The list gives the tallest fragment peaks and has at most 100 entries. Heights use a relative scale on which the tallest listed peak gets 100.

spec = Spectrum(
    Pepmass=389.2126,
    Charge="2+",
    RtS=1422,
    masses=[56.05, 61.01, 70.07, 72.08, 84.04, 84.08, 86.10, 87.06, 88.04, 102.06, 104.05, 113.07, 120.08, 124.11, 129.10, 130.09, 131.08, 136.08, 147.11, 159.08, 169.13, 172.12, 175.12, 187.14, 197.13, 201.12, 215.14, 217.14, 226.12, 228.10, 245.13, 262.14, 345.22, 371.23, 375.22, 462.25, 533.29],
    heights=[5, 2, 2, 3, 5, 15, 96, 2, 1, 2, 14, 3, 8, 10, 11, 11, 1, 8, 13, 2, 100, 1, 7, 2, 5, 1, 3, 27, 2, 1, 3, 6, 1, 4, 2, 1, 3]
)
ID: LMASLDK
Posterior probability: 99%
Calculated mass: 776.4102 Da
Organism: Priestia megaterium
Residues the ladder does not order: L1-M2
Matched peaks: 84.08 is imm. K-NH3, 86.10 is imm. L/I, 88.04 is imm. D, 104.05 is imm. M, 129.10 is y1-H2O+, 130.09 is y1-NH3+, 131.08 is int AS-CO, 147.11 is y1+, 159.08 is int AS, 201.12 is int SL, 217.14 is a2+, 245.13 is b2+, 262.14 is y2+, 375.22 is y3+, 462.25 is y4+, 533.29 is y5+

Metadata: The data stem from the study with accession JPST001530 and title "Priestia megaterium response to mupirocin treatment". The material is from Priestia megaterium NBRC 15308 = ATCC 14581. Sample details: strain: NBRC 15308 (ATCC 14581). Digestion of the proteins employed trypsin. Mass spectrometer used: Q Exactive.